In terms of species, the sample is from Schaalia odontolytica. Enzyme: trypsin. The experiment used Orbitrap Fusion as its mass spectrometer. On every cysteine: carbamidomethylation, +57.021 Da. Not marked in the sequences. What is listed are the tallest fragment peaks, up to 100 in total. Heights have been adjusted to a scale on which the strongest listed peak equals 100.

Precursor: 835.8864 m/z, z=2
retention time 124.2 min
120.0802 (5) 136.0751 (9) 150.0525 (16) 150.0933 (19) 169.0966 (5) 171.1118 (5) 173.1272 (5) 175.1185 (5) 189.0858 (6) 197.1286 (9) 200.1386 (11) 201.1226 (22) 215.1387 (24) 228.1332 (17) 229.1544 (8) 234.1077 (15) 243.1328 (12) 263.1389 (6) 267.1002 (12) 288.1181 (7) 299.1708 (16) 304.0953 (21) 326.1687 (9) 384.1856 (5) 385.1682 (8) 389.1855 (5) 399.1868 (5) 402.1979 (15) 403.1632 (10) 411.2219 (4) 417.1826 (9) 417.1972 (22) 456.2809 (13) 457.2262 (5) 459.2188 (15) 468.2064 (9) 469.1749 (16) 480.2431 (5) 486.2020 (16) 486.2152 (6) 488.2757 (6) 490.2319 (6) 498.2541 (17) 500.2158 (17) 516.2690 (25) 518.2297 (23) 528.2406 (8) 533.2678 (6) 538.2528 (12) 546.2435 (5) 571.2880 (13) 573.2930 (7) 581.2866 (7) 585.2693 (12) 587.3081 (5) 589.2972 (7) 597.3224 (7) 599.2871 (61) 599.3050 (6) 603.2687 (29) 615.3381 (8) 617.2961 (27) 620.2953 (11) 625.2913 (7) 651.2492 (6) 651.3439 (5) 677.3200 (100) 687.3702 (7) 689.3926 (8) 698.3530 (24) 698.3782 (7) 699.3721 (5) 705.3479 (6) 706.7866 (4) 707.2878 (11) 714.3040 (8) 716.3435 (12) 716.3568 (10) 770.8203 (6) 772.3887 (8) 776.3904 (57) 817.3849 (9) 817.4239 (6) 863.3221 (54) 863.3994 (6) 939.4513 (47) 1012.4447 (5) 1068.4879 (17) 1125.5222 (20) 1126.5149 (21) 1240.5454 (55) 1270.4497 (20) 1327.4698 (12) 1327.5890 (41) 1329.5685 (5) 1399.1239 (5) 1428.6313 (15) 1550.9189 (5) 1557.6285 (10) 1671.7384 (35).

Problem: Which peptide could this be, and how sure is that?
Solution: NLAQSYGYDISGPATN
Certainty: firm

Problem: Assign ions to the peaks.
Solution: 677.3200 (b6), 1125.5222 (b10), 228.1332 (b2), 299.1708 (b3), 234.1077 (y2), 459.2188 (y5), 402.1979 (y4), 716.3435 (b7-18), 200.1386 (a2), 136.0751 (imm Y), 528.2406 (y6-18), 385.1682 (y4-17), 288.1181 (y3-17), 1012.4447 (b9), 546.2435 (y6), 384.1856 (y4-18)

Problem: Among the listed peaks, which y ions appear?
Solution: y2, y4, y5 and y6.

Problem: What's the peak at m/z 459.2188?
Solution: The m/z 459.2188 peak is y5, meaning the last 5 residues (GPATN), charge 1+.

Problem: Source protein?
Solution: Formate acetyltransferase (APY09_06555, A0A0V8RSU2), residues 229 to 244.